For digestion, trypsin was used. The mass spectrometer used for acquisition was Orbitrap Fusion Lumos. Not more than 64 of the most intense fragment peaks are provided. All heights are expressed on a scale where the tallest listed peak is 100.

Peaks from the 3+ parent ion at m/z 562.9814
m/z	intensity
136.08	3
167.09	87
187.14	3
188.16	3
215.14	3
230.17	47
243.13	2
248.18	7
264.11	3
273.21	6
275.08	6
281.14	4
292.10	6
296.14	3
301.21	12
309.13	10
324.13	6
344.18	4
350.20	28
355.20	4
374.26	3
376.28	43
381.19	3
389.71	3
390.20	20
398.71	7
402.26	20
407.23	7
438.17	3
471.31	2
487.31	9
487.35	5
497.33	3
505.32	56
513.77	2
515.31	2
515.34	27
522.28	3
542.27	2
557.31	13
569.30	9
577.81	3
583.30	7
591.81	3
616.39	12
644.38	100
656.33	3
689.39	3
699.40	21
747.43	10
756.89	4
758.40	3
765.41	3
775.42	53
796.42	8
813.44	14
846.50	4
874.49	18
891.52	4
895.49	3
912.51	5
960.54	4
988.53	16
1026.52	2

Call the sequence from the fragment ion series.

The neutral mass of the precursor (m/z 562.9814, 3+) is 1685.922 Da.

y series, reading in from the C-terminus, initial value water plus a proton (19.018):
y1 376.28: +357.26 = K(+229.16)
y2 505.32: +129.04 = E
y3 699.40: +194.08 = H(+57.02)
y4 813.44: +114.04 = N
y5 912.51: +99.07 = V
Subtract the last y ion from the whole peptide (MH+): 774.42 = an open gap

The b series is read from the N-terminus and starts from a proton (1.007):
b1 301.21: +300.20 = A with the terminal +229.16
b2 402.26: +101.05 = T
b3 515.34: +113.08 = L/I
b4 644.38: +129.04 = E
b5 775.42: +131.04 = M
b6 874.49: +99.07 = V
b7 988.53: +114.04 = N
Remainder from the last b ion to MH+ minus water: 680.39 = an open gap

The peptide that matches is [TMT6plex]-ATLEMVNH[Carbamidomethyl]EK[TMT6plex], with a calculated mass of 1685.918 Da. Caveat: nothing in these steps tells L from I.

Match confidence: strong
What each peak is:
ion	m/z
int. TL-28	187.14
int. TL	215.14
whole tag	230.17
int. LE	243.13
a1	273.21
int. NH[Carbamidomethyl]-28	281.14
int. H[Carbamidomethyl]E-28	296.14
b1	301.21
int. NH[Carbamidomethyl]	309.13
int. H[Carbamidomethyl]E	324.13
int. TLE	344.18
y3^2	350.20
a2	374.26
y1	376.28
y4-17^2	398.71
b2	402.26
y4^2	407.23
int. NH[Carbamidomethyl]E	438.17
y2-18	487.31
a3	487.35
b3-18	497.33
y2	505.32
y6-17^2	513.77
b3	515.34
y6^2	522.28
precursor-17^3	557.31
b8-17^2	583.30
b8^2	591.81
a4	616.39
b4	644.38
b9^2	656.33
y3	699.40
a5	747.43
b5	775.42
y4-17	796.42
y4	813.44
a6	846.50
b6	874.49
y5-17	895.49
y5	912.51
a7	960.54
b7	988.53
y6-17	1026.52